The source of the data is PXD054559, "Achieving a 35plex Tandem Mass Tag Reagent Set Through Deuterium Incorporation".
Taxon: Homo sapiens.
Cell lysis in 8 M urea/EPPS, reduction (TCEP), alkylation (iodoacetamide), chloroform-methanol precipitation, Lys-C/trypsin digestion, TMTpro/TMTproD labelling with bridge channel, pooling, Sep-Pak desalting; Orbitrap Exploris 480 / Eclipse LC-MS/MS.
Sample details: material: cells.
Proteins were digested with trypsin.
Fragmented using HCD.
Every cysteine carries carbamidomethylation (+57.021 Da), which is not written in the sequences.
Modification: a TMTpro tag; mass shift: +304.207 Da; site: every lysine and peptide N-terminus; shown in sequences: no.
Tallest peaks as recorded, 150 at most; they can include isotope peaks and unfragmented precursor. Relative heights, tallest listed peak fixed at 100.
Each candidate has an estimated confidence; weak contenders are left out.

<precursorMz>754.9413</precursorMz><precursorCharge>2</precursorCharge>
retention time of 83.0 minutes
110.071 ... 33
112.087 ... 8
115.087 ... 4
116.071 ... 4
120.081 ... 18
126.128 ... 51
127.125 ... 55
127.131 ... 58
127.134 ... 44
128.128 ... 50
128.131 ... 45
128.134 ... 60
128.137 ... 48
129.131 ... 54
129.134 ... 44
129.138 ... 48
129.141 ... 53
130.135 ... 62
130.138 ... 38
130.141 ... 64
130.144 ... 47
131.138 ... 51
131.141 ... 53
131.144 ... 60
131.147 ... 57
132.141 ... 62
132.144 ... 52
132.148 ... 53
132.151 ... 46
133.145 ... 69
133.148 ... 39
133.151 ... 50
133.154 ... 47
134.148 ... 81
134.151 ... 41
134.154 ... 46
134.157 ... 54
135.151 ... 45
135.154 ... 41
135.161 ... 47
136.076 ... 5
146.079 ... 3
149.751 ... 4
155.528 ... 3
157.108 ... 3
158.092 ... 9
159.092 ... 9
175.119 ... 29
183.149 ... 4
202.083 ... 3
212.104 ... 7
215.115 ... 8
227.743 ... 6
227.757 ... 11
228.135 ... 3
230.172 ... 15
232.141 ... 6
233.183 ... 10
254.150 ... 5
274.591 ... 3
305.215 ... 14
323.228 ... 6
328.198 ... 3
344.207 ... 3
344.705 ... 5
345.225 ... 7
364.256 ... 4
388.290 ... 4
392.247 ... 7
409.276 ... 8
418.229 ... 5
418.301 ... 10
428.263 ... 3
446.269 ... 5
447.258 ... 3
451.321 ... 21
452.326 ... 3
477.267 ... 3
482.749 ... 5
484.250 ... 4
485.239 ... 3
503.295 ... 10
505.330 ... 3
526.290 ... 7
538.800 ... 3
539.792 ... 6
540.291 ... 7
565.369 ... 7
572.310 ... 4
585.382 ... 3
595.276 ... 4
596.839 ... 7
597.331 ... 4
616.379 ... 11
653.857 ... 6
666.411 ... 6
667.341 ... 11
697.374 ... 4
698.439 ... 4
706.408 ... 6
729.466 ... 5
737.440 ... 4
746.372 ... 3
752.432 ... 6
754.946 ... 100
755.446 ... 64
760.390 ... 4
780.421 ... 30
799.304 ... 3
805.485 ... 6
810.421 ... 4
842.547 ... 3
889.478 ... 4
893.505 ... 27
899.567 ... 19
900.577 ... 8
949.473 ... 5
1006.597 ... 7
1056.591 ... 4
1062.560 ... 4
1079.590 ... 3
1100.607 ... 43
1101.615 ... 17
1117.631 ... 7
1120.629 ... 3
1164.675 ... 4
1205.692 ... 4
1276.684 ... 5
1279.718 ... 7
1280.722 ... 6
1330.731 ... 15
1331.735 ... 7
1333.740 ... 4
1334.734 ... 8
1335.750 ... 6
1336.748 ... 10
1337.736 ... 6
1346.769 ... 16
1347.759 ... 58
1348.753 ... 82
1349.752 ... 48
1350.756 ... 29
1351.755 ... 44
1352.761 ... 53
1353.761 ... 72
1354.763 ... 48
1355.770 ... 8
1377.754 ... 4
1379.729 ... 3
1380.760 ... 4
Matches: {"SW(diox)GLILGTLGR": 0.90}
Molecular formula: C62[13C]7H114N16[15N]2O19; Theoretical neutral mass: 1507.8683 Da; Share of listed intensity explained: 72%; Cleavages seen: 10 of 10; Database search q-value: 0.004; Taxon: Homo sapiens; Precursor neutral mass: 1507.868 Da
Assigned peaks:
ion	m/z
y_1	175.119
y_2	232.141
y_3	345.225
y_4	446.269
y_5	503.295
y_6	616.379
y_7	729.466
y_8	842.547
y_9	899.567
y_10	1117.631
b_1	392.247
b_3	667.341
b_4	780.421
b_5	893.505
b_6	1006.597
y_1-H2O	157.108
y_1-NH3	158.092
y_2-NH3	215.115
y_3-NH3	328.198
y_4-H2O	428.263
y_10-NH3	1100.607
a_1	364.256
a_4	752.432
parent++	754.946
imm R-NH3	112.087
imm W	159.092
tag ion	305.215
reporter	126.128
reporter	127.125
reporter	127.131
reporter	127.134
reporter	128.128
reporter	128.131
reporter	128.134
reporter	128.137
reporter	129.131
reporter	129.134
reporter	129.138
reporter	129.141
reporter	130.135
reporter	130.138
reporter	130.141
reporter	130.144
reporter	131.138
reporter	131.141
reporter	131.144
reporter	131.147
reporter	132.141
reporter	132.144
reporter	132.148
reporter	132.151
reporter	133.145
reporter	133.148
reporter	133.151
reporter	133.154
reporter	134.148
reporter	134.151
reporter	134.154
reporter	134.157
reporter	135.151
reporter	135.154
reporter	135.161
parent++ 13C	755.446
y_9 13C	900.577
y_10-NH3 13C	1101.615